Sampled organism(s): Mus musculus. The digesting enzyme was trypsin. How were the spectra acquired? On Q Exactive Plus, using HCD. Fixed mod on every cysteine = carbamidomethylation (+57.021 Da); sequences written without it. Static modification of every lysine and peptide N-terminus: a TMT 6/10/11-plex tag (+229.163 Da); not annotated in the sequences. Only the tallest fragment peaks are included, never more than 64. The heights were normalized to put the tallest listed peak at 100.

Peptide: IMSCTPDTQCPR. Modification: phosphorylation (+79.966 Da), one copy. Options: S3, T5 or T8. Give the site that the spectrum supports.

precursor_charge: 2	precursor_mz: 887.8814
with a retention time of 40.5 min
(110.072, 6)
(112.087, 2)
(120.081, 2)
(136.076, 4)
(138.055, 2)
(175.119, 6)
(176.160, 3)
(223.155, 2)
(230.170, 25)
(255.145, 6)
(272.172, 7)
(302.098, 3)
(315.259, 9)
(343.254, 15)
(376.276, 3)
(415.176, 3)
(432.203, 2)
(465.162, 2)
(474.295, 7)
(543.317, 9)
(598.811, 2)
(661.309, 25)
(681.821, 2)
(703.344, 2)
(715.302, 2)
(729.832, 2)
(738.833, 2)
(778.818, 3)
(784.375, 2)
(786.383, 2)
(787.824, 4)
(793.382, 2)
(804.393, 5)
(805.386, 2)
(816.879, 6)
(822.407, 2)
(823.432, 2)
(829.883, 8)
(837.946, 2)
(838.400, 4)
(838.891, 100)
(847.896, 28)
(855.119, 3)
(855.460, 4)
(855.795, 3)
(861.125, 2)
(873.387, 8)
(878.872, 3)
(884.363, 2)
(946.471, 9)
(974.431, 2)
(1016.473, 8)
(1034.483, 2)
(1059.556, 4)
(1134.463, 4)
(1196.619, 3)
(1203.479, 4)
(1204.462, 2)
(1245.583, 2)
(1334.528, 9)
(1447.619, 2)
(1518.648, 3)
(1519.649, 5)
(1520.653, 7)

On the basis of y8 at 974.431 and y9 at 1134.463, the site that fits is S3, not T5. Judged by y5 at 661.309, y7 at 873.387 and y9 at 1134.463, the fit is to S3 and not to T8. With the modification at S3, the peptide reads IMS[Phospho]CTPDTQCPR.

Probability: 99%
Assignments: 112.087 = immonium R-NH3; 175.119 = y1; 230.170 = tag ion; 255.145 = y2-NH3; 272.172 = y2; 315.259 = a1; 343.254 = b1; 415.176 = y3-NH3; 432.203 = y3; 474.295 = b2; 543.317 = b3-H3PO4; 661.309 = y5; 703.344 = b4-H3PO4; 804.393 = b5-H3PO4; 838.891 = prec-H3PO4²⁺; 873.387 = y7; 878.872 = prec-H2O²⁺; 884.363 = b5-H2O; 974.431 = y8; 1016.473 = b7-H3PO4; 1134.463 = y9; 1203.479 = y10-H3PO4; 1245.583 = b9-H3PO4; 1334.528 = y11-H3PO4